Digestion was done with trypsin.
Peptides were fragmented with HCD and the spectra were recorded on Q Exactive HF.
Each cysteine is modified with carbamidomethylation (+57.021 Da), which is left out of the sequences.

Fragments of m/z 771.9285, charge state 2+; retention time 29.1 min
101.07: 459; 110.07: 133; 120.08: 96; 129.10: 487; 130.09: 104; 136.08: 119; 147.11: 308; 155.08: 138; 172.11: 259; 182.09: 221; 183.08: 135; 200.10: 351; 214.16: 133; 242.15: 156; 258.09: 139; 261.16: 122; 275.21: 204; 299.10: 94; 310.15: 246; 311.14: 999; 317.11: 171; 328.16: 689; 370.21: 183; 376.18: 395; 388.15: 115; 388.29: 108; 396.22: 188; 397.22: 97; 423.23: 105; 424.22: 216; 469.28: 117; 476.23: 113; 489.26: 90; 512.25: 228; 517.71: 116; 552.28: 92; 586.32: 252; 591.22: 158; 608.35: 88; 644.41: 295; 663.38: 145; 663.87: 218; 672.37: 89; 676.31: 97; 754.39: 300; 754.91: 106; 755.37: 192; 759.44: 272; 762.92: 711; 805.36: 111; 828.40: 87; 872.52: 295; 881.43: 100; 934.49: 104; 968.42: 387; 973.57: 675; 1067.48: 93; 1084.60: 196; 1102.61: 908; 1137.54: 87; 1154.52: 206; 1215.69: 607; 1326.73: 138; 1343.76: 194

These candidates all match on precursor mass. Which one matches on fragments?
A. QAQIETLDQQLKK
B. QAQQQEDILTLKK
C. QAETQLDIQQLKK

QAQIETLDQQLKK, labeled A.

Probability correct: 99%
Annotated peaks: 101.07 is a_1, 129.10 is y_1-18, 130.09 is y_1-17, 147.11 is y_1, 172.11 is a_2, 182.09 is b_2-18, 183.08 is b_2-17, 200.10 is b_2, 214.16 is int QI-28, 242.15 is int QI, 275.21 is y_2, 310.15 is b_3-18, 311.14 is b_3-17, 328.16 is b_3, 370.21 is int QQL, 388.29 is y_3, 423.23 is b_4-18, 424.22 is b_4-17, 552.28 is b_5-18, 608.35 is y_10(2+), 644.41 is y_5, 663.38 is y_11-18(2+), 663.87 is y_11-17(2+), 672.37 is y_11(2+), 759.44 is y_6, 762.92 is precursor-18(2+), 872.52 is y_7, 973.57 is y_8, 1084.60 is y_9-18, 1102.61 is y_9, 1215.69 is y_10, 1326.73 is y_11-17, 1343.76 is y_11
Further peaks fit a co-eluting peptide: DSNASVYEAEAEEK/2 at m/z 771.34, with 317.11 is b_3, 388.15 is b_4, 476.23 is y_4, 805.36 is y_7, 968.42 is y_8, 1154.52 is y_10